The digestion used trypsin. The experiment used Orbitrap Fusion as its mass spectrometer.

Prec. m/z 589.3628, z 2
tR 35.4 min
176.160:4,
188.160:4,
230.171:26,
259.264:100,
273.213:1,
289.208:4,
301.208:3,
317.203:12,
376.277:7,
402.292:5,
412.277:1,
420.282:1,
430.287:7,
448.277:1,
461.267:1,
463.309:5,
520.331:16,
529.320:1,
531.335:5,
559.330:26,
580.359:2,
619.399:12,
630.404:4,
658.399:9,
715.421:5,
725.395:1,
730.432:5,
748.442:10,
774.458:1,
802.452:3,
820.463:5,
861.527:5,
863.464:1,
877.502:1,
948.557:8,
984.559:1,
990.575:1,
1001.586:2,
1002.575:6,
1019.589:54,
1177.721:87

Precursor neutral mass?
1176.711 Da, which is the difference m/z − 1.00728 multiplied by 2.

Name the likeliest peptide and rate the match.
[TMT6plex]-SIEVGSK[TMT6plex]
Probability correct: 99%

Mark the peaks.
376.277 = y1 | 463.309 = y2 | 520.331 = y3 | 619.399 = y4 | 748.442 = y5 | 861.527 = y6 | 317.203 = b1 | 430.287 = b2 | 559.330 = b3 | 658.399 = b4 | 715.421 = b5 | 802.452 = b6 | 730.432 = y5-H2O | 412.277 = b2-H2O | 289.208 = a1 | 402.292 = a2 | 531.335 = a3 | 630.404 = a4 | 774.458 = a6 | 580.359 = p-H2O 2+ | 1177.721 = p | 230.171 = whole tag